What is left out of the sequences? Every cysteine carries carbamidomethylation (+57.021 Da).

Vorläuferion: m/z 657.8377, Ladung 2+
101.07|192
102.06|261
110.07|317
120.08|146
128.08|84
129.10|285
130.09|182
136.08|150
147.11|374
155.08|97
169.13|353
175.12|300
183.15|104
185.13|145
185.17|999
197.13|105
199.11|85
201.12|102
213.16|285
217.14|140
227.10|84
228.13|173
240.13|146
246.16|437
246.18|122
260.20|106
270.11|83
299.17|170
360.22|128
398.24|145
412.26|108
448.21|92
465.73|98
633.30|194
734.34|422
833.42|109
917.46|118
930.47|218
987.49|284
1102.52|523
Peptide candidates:
1) LVDGPVTNASDAR (99%)
Modified residues: none | Matched intensity: 56% | Bond coverage: 9 of 12 | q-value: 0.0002 | Taxon: Caenorhabditis elegans | Observed mass: 1313.661 Da | Order taken from the database: L1-V2, N8-A9, S10-D11
Fragment annotation:
101.07|192 n/a
102.06|261 n/a
110.07|317 n/a
120.08|146 n/a
128.08|84 n/a
129.10|285 n/a
130.09|182 n/a
136.08|150 n/a
147.11|374 n/a
155.08|97 int(GP)
169.13|353 int(PV-28)
175.12|300 y1
183.15|104 n/a
185.13|145 n/a
185.17|999 a2
197.13|105 int(PV)
199.11|85 n/a
201.12|102 int(VT)
213.16|285 b2
217.14|140 n/a
227.10|84 n/a
228.13|173 n/a
240.13|146 n/a
246.16|437 y2
246.18|122 n/a
260.20|106 n/a
270.11|83 int(DGP)
299.17|170 n/a
360.22|128 n/a
398.24|145 n/a
412.26|108 n/a
448.21|92 y4
465.73|98 y9(2+)
633.30|194 y6
734.34|422 y7
833.42|109 y8
917.46|118 n/a
930.47|218 y9
987.49|284 y10
1102.52|523 y11

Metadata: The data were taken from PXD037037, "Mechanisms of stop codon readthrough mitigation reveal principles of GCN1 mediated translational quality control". Species in the dataset: Caenorhabditis elegans and Homo sapiens. Cleaved with trypsin. Note that the data were acquired on Q Exactive HF with HCD fragmentation.